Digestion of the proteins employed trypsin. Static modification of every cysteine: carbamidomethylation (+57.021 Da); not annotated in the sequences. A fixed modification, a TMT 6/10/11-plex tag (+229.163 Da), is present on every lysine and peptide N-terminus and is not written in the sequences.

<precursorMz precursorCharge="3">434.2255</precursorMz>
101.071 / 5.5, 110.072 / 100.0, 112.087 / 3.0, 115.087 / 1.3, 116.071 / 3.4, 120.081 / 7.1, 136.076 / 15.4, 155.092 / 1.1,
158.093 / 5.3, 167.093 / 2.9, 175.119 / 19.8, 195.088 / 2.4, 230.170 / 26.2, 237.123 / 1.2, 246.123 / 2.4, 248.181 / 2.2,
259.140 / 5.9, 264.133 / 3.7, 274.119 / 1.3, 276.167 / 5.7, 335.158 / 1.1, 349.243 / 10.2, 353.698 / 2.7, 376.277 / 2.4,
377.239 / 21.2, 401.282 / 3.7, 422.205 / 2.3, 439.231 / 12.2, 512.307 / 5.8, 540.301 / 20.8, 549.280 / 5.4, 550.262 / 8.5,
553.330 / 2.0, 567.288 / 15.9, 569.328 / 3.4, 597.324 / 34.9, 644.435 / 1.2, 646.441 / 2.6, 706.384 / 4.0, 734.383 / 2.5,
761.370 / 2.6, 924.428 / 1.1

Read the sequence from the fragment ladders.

At charge 3+, a precursor m/z of 434.2255 gives a neutral mass of 1299.655 Da.

The y series goes from the C-terminus, and its starting value is water plus a proton (19.018):
y1 175.119: +156.101 = R
y2 276.167: +101.048 = T
y3 439.231: +163.064 = Y
y4 567.288: +128.057 = Q
y6 761.370: +194.082 = possibly G + H (order not shown)
y7 924.428: +163.058 = Y
Between the last y ion and the whole peptide (MH+): 376.23 = F with the terminal +229.16

b series, read from the N-terminus, starting from a proton (1.007):
b1 377.239: +376.232 = F with the terminal +229.16
b2 540.301: +163.062 = Y
b3 597.324: +57.023 = G
b4 734.383: +137.059 = H

Answer: the peptide is FYGHQYTR, with calculated mass 1299.656 Da.

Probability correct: 99%
Marked peaks: 101.071 is immonium Q | 110.072 is immonium H | 112.087 is immonium R-NH3 | 120.081 is immonium F | 136.076 is immonium Y | 158.093 is y1-NH3 | 167.093 is GH-CO internal | 175.119 is y1 | 195.088 is GH internal | 230.170 is cleaved tag | 259.140 is y2-NH3 | 276.167 is y2 | 349.243 is a1 | 377.239 is b1 | 422.205 is y3-NH3 | 439.231 is y3 | 512.307 is a2 | 540.301 is b2 | 549.280 is y4-H2O | 550.262 is y4-NH3 | 567.288 is y4 | 569.328 is a3 | 597.324 is b3 | 706.384 is a4 | 734.383 is b4 | 761.370 is y6 | 924.428 is y7